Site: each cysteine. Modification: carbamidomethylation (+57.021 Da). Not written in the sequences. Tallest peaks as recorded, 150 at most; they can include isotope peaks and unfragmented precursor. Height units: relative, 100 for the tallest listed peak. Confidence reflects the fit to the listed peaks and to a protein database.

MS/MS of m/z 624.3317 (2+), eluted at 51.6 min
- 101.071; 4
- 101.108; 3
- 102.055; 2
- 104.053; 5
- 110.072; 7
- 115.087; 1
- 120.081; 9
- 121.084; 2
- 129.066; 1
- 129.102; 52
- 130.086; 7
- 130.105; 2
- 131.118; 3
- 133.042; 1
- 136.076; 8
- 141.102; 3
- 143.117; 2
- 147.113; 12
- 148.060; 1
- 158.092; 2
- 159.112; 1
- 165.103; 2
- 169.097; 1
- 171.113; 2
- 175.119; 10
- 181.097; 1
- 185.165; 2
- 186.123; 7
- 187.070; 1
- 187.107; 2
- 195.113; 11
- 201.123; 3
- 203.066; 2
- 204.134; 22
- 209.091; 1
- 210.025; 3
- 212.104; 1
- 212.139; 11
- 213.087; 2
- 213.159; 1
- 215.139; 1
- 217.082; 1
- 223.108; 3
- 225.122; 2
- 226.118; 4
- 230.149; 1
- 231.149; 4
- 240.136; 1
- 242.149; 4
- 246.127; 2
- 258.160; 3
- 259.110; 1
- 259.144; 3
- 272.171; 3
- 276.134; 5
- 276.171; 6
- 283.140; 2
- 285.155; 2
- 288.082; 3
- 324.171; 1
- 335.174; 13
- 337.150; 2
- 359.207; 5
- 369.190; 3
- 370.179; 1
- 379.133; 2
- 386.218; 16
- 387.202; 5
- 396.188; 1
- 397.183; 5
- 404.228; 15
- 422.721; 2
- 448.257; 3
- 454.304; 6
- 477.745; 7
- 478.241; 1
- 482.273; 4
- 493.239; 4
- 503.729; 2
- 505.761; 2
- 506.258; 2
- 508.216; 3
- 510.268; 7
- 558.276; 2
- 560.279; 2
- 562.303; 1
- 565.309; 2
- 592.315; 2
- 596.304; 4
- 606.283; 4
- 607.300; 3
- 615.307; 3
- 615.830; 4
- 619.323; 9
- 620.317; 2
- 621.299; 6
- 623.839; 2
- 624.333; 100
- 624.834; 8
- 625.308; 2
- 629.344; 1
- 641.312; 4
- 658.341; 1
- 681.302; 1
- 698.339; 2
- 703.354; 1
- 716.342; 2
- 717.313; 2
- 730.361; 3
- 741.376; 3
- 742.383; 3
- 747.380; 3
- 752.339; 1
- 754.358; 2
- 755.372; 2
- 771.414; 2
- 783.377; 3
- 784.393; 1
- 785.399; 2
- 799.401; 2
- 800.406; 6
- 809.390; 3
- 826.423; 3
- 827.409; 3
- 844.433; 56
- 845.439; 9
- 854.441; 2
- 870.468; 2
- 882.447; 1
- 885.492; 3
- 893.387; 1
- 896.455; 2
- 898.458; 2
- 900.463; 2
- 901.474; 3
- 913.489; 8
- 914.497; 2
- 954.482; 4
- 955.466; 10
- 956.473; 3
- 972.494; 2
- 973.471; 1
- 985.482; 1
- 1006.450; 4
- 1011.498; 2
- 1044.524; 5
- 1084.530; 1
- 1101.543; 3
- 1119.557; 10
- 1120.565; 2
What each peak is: 101.07 is imm(Q), 101.11 is a1, 104.05 is imm(M), 120.08 is imm(F), 121.08 is imm(F)+i, 129.10 is y1-H2O, 130.09 is y1-NH3, 130.11 is y1-H2O+i, 147.11 is y1, 186.12 is y2-H2O, 187.11 is y2-NH3, 204.13 is y2, 226.12 is int. QP, 258.16 is b2-H2O, 259.14 is b2-NH3, 276.13 is int. FQ, 276.17 is b2, 283.14 is int. PQG, 285.16 is int. GNI, 335.17 is y3, 386.22 is b3-H2O, 387.20 is b3-NH3, 397.18 is int. PQGN, 404.23 is b3, 422.72 is y8^2, 448.26 is y4, 510.27 is int. PQGNI, 560.28 is y10^2, 562.30 is y5, 619.32 is y6, 624.33 is precursor^2, 624.83 is precursor^2+i, 629.34 is b5, 730.36 is y7-NH3, 747.38 is y7, 783.38 is b7-NH3, 800.41 is b7, 827.41 is y8-NH3, 844.43 is y8, 845.44 is y8+i, 885.49 is a8, 896.46 is b8-NH3, 913.49 is b8, 914.50 is b8+i, 955.47 is y9-NH3, 956.47 is y9-NH3+i, 972.49 is y9, 1044.52 is b9, 1084.53 is b10-NH3, 1101.54 is b10, 1119.56 is y10, 1120.57 is y10+i
What it could be:
1) KFQPQGNIMGK (99%)
Chemical formula: C55H90N16O15S; Monoisotopic mass: 1246.6492 Da; Explained intensity: 64%; Cleavages seen: 10 of 10; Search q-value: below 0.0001; Precursor neutral mass: 1246.649 Da

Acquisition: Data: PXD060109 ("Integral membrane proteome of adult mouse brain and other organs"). Source organism: Mus musculus. The protease here was trypsin.